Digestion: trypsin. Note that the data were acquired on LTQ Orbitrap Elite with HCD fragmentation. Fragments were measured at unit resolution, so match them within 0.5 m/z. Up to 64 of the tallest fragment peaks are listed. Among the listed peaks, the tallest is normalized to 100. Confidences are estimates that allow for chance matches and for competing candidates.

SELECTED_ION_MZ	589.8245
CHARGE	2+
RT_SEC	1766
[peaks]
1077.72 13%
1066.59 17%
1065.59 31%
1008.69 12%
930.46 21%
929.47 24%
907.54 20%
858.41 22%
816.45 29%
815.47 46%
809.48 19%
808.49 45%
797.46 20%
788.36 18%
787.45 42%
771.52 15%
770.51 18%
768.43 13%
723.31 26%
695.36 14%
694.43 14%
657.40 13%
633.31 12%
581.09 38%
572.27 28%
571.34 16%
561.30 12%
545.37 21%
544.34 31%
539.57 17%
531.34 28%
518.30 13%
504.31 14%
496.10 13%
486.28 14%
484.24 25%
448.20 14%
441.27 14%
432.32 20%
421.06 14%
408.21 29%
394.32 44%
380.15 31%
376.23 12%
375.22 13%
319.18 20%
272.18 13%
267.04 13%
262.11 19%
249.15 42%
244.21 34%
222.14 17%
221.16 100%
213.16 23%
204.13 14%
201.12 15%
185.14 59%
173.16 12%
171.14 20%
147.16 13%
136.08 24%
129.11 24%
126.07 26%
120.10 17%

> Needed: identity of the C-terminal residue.
K, lysine.

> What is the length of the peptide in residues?
11 residues.

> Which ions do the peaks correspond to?
y1-H2O (129.11), immonium Y (136.08), y1 (147.16), b2 (171.14), y2 (204.13), a3 (244.21), b3 (272.18), y3 (319.18), y4 (432.32), y5 (531.34), prec-H2O^2+ (581.09), y6 (694.43), y7 (808.49), y7 isotope (809.48), y8 (907.54), y9 (1008.69), y10 (1065.59), y10 isotope (1066.59)

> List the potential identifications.
IGTVNYVLDGK 99%

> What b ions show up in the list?
b2 and b3.

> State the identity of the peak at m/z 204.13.
Peak at m/z 204.13, assigned y2: the last 2 residues (GK), charge 1+.

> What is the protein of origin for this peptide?
serine-type D-Ala-D-Ala carboxypeptidase (Ccel_0487, B8I6H7, Ruminiclostridium cellulolyticum), residues 355 to 365.